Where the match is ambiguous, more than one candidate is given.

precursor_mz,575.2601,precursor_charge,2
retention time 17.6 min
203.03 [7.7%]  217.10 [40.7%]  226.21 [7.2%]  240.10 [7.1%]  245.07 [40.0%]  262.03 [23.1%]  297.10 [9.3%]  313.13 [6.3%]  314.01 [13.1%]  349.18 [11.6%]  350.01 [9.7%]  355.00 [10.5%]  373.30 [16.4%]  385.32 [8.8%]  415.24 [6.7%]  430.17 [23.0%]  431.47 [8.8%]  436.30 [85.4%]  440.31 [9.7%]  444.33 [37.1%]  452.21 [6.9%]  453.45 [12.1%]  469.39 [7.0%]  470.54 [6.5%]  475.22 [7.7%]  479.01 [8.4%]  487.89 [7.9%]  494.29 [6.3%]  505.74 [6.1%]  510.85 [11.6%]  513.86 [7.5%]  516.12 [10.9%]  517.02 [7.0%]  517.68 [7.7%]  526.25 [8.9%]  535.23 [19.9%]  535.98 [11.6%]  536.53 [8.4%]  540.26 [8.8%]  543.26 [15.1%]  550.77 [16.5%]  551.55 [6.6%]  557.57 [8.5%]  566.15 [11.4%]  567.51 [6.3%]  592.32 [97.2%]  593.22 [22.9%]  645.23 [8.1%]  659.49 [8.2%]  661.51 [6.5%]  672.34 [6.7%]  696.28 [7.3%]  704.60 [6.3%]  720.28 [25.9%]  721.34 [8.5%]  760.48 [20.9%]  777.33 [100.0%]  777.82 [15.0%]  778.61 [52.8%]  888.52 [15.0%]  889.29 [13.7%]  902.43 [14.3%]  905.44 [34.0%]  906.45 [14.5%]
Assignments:
mz,ion
217.10,a2
245.07,b2
262.03,y2
349.18,y3
355.00,b3-H2O
373.30,b3
430.17,b4
436.30,y4
453.45,y9^2
517.68,y10^2
535.23,y5
540.26,b5-H2O
566.15,p-H2O^2
592.32,y6
593.22,y6 isotope
696.28,b7-H2O
720.28,y7
721.34,y7 isotope
777.33,y8
888.52,b9 or y9-NH3
905.44,y9
906.45,y9 isotope
First choice: DEQGQGVSSSR
Confidence: very high
Other candidates: none
PTMs: none
Formula: C43H72N16O21
Theoretical neutral mass: 1148.5058 Da
Precursor error: -0.1 ppm
Explained intensity: 58%
Bond coverage: 9 of 10
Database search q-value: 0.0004
Stretches of unproven order: S10-R11

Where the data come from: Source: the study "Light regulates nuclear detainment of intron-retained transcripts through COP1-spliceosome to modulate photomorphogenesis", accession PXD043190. Material from Arabidopsis thaliana was analysed. Conditions of this sample: genotype: DCS6 overexpression (YFP tag); treatment: immunoprecipitation bait DCS6 (YFP tag). Protein cleavage by trypsin. The instrument was Orbitrap Fusion, and the fragmentation method was HCD. The fragment scans are low resolution (about ±0.5 m/z).